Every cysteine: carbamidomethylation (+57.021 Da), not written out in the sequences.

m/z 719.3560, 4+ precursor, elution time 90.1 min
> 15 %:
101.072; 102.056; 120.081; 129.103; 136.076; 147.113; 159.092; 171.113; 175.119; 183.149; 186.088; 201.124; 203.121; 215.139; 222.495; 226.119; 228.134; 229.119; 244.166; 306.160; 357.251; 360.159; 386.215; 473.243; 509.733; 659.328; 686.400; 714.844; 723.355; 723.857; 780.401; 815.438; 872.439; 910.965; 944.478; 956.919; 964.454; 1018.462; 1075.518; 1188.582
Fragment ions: 175.119 is y1 +R, 386.215 is y3 +PN, 686.400 is y6 +ATK, 815.438 is y7 +E, 944.478 is y8 +Q[Deamidated], 1075.518 is y9 +M, 659.328 is y11++ +EL, 723.355 is y12++ +Q, 872.439 is y15++ +GQL, 228.134 is b2 +LN, 1018.462 is b8, 509.733 is b8++, 171.113 is int IG, 186.088 is int GQ, 101.072 is Imm-Q, 102.056 is Imm-E, 120.081 is Imm-F, 723.857 is y12++ 13C
Top hit: LNDFRDEQIGQLQELMQ[Deamidated]EATKPNR
Reliability: confident, 99%
Modified residues: deamidation on Q17
Calculated monoisotopic mass: 2873.3978 Da
Explained intensity: 46%
Bonds covered: 11 of 23
From protein: Succinate dehydrogenase assembly factor 3, mitochondrial (SDHAF3, Q9NRP4)
Location: 90-113
Stretches of unproven order: L1-N2, D3-Q8, G10-L12, E14-L15, A19-K21, P22-N23

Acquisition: Biological source: Homo sapiens. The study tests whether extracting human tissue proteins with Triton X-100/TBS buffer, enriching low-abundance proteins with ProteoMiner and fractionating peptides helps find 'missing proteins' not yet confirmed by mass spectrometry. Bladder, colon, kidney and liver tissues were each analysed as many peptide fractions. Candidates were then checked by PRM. Recorded for this sample: material: kidney tissue; method: LC-MS/MS, Q Exactive HF. The digest was prepared with trypsin. Ions fragmented via HCD.